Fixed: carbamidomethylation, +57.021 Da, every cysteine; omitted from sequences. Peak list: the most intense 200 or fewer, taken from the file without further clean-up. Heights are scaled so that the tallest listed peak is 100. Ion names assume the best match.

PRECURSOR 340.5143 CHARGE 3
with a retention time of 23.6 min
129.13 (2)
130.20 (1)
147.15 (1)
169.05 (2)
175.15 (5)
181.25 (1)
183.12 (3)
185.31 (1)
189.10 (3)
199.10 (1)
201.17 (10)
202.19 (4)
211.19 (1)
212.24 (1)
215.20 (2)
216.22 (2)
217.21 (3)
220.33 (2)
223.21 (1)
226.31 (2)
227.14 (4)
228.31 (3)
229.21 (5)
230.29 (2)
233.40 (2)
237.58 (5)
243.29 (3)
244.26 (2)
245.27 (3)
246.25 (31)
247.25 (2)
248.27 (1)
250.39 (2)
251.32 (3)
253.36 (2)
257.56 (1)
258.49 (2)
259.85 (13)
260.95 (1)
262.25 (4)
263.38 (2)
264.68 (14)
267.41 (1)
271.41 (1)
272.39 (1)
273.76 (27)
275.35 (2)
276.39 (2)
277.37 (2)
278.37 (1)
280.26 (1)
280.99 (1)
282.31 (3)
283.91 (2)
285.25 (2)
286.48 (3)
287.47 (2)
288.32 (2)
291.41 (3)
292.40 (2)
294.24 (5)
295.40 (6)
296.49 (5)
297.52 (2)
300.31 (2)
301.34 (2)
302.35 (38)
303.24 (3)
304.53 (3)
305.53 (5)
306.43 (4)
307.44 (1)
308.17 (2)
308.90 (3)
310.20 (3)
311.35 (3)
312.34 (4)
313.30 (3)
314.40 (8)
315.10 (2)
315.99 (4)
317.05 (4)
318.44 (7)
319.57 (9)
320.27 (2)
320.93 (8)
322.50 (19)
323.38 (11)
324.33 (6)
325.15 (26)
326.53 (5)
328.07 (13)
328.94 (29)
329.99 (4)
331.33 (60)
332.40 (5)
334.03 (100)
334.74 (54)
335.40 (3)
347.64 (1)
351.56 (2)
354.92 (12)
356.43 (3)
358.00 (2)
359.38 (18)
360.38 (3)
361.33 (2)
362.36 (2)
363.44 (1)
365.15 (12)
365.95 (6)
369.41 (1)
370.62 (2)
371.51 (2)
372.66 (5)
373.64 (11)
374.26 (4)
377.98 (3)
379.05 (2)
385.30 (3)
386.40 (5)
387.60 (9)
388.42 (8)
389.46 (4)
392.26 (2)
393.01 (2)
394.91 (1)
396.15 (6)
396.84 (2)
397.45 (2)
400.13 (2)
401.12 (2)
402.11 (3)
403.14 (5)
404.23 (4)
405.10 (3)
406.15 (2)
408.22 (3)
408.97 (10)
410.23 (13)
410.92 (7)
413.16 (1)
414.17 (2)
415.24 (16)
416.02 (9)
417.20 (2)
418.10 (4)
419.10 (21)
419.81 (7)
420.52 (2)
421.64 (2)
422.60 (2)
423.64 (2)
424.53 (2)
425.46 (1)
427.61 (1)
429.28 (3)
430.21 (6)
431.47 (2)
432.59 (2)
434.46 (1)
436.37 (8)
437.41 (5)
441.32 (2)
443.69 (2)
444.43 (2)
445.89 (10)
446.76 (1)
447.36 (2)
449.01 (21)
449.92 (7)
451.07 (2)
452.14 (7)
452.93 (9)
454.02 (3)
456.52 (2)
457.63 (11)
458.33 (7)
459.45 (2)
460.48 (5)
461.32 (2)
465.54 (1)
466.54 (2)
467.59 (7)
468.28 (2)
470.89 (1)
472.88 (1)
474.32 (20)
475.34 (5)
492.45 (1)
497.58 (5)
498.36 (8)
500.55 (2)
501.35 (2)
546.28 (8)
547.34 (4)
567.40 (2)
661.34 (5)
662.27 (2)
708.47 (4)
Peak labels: 246.25 [y2], 264.68 [b5-H2O(2+)], 273.76 [b5(2+)], 331.33 [b6(2+)], 334.74 [prec-H2O(3+)], 359.38 [y3], 360.38 [y3 isotope], 387.60 [b7(2+)], 445.89 [y8(2+)], 474.32 [y4], 475.34 [y4 isotope], 546.28 [b5], 547.34 [b5 isotope], 661.34 [b6], 662.27 [b6 isotope]
Matches: {"ELDTSDLVK": "50%"}
Measured neutral mass: 1018.521 Da

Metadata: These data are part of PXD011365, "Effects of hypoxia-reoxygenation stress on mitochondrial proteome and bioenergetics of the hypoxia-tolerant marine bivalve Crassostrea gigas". Source species: Magallana gigas. Conditions of this sample: material: gill mitochondria; extract: phosphoprotein-enriched mitochondrial proteins. Proteins were subjected to digestion with trypsin. Note that fragmentation was by CID. MS2 resolution: low (0.5 m/z tolerance).